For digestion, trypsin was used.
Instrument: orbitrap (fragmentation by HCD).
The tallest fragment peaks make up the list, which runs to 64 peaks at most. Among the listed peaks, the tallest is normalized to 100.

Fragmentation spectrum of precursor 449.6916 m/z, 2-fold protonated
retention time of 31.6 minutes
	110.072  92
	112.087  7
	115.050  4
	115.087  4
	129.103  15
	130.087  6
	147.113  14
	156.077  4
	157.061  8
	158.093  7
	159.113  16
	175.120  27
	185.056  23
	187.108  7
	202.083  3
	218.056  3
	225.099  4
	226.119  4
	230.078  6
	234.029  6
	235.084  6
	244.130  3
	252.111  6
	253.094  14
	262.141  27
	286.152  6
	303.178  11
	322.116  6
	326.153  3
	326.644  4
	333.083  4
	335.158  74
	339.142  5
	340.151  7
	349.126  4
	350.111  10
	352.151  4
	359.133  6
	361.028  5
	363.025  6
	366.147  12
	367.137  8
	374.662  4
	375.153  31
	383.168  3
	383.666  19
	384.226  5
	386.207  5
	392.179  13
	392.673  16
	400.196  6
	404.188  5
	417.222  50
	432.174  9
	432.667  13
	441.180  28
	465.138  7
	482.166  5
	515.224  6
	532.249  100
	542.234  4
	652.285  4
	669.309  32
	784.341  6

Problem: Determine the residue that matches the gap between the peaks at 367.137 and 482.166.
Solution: Gap: 115.029 | Match: aspartate (D) | Residue mass: 115.027

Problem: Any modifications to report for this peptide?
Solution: No, nothing to report.

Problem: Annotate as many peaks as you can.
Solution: H immonium 110.072 | R-17 immonium 112.087 | y1-17 158.093 | y1 175.120 | a2 202.083 | HD-28 internal 225.099 | b2 230.078 | NH internal 252.111 | HD internal 253.094 | y2-17 286.152 | y2 303.178 | y5-18(2+) 326.153 | y5-17(2+) 326.644 | y5(2+) 335.158 | a3 339.142 | b3-18 349.126 | b3-17 350.111 | b3 367.137 | y6-17(2+) 383.666 | y6(2+) 392.179 | y3-17 400.196 | y3 417.222 | precursor-17(2+) 441.180 | b4-17 465.138 | b4 482.166 | y4-17 515.224 | y4 532.249 | y5-17 652.285 | y5 669.309

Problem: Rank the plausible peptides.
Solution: DNHDNQR
Assignment confidence: near certain